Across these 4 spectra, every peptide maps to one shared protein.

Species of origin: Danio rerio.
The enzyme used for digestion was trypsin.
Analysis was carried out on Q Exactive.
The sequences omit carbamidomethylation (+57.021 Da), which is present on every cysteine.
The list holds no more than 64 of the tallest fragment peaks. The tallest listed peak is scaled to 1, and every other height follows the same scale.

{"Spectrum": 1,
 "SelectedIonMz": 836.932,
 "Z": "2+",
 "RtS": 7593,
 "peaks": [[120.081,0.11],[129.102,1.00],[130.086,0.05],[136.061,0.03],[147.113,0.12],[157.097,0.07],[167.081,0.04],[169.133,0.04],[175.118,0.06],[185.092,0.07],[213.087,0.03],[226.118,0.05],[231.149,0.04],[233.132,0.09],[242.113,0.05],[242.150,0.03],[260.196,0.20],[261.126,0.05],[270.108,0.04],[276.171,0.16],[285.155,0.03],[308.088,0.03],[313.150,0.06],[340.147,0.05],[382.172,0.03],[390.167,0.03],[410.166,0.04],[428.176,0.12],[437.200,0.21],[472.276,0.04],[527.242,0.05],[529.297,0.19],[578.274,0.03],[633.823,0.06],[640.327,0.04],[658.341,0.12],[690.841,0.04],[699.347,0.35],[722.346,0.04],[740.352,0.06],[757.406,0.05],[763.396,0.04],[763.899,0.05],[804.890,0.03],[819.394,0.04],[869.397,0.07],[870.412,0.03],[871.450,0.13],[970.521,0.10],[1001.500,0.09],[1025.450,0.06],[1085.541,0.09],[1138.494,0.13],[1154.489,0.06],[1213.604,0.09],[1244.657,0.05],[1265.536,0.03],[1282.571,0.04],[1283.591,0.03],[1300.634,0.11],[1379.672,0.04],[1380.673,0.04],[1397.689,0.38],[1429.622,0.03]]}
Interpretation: FKPSGADVNVEGPDIK
Confidence: high, 99%
Ions assigned: 147.11 y1 +K, 260.20 y2 +I, 472.28 y4 +PD, 529.30 y5 +G, 658.34 y6 +E, 757.41 y7 +V, 871.45 y8 +N, 970.52 y9 +V, 1085.54 y10 +D, 1213.60 y12 +GA, 1300.63 y13 +S, 1397.69 y14 +P, 699.35 y14++, 763.40 y15++ +K, 276.17 b2 +FK, 129.10 y1-H2O, 130.09 y1-NH3, 640.33 y6-H2O, 1379.67 y14-H2O, 1380.67 y14-NH3, 690.84 y14-NH3++, 157.10 internal PS-CO, 167.08 internal PS-H2O, 185.09 internal PS, 213.09 internal PD, 242.11 internal PSG, 270.11 internal GPD, 313.15 internal PSGA, 428.18 internal PSGAD, 527.24 internal PSGADV, 120.08 imm. F, 763.90 y15++ iso1

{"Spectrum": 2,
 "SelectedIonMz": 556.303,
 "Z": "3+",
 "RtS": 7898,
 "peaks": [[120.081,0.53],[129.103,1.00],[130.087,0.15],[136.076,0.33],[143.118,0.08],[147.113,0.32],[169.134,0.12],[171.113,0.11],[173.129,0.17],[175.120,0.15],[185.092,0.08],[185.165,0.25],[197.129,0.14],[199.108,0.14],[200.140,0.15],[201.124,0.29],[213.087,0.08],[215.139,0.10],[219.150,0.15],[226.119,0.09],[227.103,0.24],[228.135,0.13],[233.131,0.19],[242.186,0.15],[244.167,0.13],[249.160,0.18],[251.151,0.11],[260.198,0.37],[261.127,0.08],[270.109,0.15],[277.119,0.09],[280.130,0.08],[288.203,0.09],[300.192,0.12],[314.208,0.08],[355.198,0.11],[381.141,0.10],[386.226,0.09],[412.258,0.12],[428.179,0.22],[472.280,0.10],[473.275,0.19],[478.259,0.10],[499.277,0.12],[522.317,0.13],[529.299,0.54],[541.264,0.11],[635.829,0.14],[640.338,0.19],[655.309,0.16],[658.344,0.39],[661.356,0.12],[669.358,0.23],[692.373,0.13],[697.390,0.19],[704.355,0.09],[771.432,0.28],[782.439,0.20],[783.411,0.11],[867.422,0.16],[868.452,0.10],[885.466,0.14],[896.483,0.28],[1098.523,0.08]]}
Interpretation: LKPSGGEINIEGPDIK
Confidence: high, 99%
Ions assigned: 147.11 y1 +K, 260.20 y2 +I, 472.28 y4 +PD, 529.30 y5 +G, 658.34 y6 +E, 771.43 y7 +I, 885.47 y8 +N, 242.19 b2 +LK, 669.36 b7, 782.44 b8 +I, 896.48 b9 +N, 704.36 b14++, 129.10 y1-H2O, 130.09 y1-NH3, 640.34 y6-H2O, 868.45 y8-NH3, 270.11 internal GPD, 428.18 internal PSGGE, 541.26 internal PSGGEI

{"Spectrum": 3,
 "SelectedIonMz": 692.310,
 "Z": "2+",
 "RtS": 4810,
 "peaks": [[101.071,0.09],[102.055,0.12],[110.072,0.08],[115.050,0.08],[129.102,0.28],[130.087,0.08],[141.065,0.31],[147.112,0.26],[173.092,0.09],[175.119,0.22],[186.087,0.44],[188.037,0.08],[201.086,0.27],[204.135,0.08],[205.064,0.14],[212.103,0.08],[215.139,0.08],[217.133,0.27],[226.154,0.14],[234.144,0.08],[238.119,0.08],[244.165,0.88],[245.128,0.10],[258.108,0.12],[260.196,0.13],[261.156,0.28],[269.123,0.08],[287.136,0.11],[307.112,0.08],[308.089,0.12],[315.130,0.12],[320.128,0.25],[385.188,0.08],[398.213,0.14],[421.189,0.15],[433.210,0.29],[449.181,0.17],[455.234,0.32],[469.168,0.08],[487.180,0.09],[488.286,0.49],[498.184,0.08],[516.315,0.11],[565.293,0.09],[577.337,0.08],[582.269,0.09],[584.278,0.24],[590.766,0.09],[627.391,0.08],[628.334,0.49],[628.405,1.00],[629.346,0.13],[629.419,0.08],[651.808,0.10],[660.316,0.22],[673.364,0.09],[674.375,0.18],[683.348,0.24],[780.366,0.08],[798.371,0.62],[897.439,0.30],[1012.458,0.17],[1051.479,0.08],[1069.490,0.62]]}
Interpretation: GGAEGDVDVEGHGGK
Confidence: high, 99%
Ions assigned: 147.11 y1 +K, 204.14 y2 +G, 261.16 y3 +G, 398.21 y4 +H, 455.23 y5 +G, 584.28 y6 +E, 683.35 y7 +V, 798.37 y8 +D, 897.44 y9 +V, 1012.46 y10 +D, 1069.49 y11 +G, 115.05 b2 +GG, 186.09 b3 +A, 315.13 b4 +E, 487.18 b6 +GD, 129.10 y1-H2O, 130.09 y1-NH3, 780.37 y8-H2O, 1051.48 y11-H2O, 590.77 y12-H2O++, 469.17 b6-H2O, 287.14 a4, 258.11 internal GAE, 102.06 imm. E, 110.07 imm. H

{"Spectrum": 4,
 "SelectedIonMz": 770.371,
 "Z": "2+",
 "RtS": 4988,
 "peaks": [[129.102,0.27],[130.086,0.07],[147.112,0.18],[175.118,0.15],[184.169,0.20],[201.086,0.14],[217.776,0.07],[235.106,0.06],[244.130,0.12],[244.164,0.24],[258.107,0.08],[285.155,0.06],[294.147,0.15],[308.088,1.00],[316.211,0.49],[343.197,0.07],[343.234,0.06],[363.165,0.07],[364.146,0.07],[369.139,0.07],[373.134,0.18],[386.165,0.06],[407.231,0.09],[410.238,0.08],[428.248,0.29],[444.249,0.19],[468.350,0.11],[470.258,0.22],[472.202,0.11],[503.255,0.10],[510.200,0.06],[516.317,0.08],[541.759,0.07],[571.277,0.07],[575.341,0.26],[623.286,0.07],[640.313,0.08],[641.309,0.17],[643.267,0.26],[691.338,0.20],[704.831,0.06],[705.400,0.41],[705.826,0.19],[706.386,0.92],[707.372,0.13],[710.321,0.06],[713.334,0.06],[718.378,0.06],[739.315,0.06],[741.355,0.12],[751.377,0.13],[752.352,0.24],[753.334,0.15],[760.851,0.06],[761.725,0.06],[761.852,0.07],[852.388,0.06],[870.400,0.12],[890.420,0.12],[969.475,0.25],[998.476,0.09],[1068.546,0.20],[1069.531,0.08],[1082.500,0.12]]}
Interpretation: AEGDVVVETHGGQGGK
Confidence: high, 99%
Ions assigned: 147.11 y1 +K, 503.26 y6, 640.31 y7 +H, 741.36 y8 +T, 870.40 y9 +E, 969.48 y10 +V, 1068.55 y11 +V, 201.09 b2 +AE, 258.11 b3 +G, 373.13 b4 +D, 472.20 b5 +V, 571.28 b6 +V, 129.10 y1-H2O, 130.09 y1-NH3, 244.13 y3-NH3, 623.29 y7-NH3, 852.39 y9-H2O, 761.85 precursor-NH3++

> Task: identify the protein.
Periaxin (prx, A0AB32T901).